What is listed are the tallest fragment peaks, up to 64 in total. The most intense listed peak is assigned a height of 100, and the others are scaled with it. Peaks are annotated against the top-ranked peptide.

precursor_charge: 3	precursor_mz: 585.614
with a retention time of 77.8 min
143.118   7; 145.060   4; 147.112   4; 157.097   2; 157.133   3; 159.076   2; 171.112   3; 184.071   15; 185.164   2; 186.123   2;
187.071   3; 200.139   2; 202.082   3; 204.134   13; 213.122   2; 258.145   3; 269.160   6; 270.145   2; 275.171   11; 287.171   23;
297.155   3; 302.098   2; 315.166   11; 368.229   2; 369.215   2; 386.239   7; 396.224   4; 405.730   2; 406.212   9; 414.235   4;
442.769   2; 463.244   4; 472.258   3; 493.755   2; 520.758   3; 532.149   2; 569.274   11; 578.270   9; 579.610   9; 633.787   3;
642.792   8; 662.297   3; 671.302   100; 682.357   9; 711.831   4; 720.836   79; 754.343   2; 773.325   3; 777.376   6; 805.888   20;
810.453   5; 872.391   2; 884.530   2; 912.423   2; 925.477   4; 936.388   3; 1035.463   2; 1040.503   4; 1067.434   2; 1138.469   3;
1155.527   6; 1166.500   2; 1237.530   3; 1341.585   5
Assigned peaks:
- 147.112: y1 +K
- 204.134: y2 +G
- 275.171: y3 +A
- 406.212: y4 +M
- 569.274: y5 +Y
- 682.357: y6 +L
- 810.453: y7 +K
- 405.730: y7^2
- 925.477: y8 +D
- 463.244: y8^2
- 1040.503: y9 +D
- 520.758: y9^2
- 1155.527: y10 +D
- 578.270: y10^2
- 642.792: y11^2 +E
- 1341.585: y12 +G
- 671.302: y12^2
- 720.836: y13^2 +V
- 777.376: y14^2 +L
- 805.888: y15^2 +G
- 145.060: b2 +GS
- 202.082: b3 +G
- 315.166: b4 +L
- 414.235: b5 +V
- 186.123: y2-H2O
- 258.145: y3-NH3
- 633.787: y11-H2O^2
- 662.297: y12-H2O^2
- 711.831: y13-H2O^2
- 184.071: b3-H2O
- 297.155: b4-H2O
- 396.224: b5-H2O
- 287.171: a4
- 386.239: a5
- 579.610: parent-H2O^3
- 143.118: int. GL-CO
- 157.097: int. VG
- 159.076: int. GE-CO
- 171.112: int. GL
- 187.071: int. GE
- 302.098: int. GED
Best candidate: GSGLVGEDDDKLYMAGK
Est. probability: 99%
Mods: none | Matched intensity: 88% | Backbone bonds with an ion: 15 of 16 | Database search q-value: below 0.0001 | From protein: Cell wall-binding repeat protein (CLOSTASPAR_06705, C0DBP8) | Position in protein: 386-402 | Protein's organism: [Clostridium] asparagiforme | Neutral mass: 1753.820 Da

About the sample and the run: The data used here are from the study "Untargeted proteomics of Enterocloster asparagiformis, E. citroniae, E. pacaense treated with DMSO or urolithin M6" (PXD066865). Anaerobic cultures treated 4 h with 50 µM urolithin M6 or DMSO; cells pelleted, PBS-washed, sonicated in Tris/NaCl lysis buffer with protease inhibitors; soluble proteins analysed by untargeted LC-MS/MS on an Orbitrap Fusion. Experimental condition: material: cell lysate; treatment: vehicle (DMSO); time: 4 h. Digestion protease: trypsin. For these measurements the instrument was Orbitrap Fusion.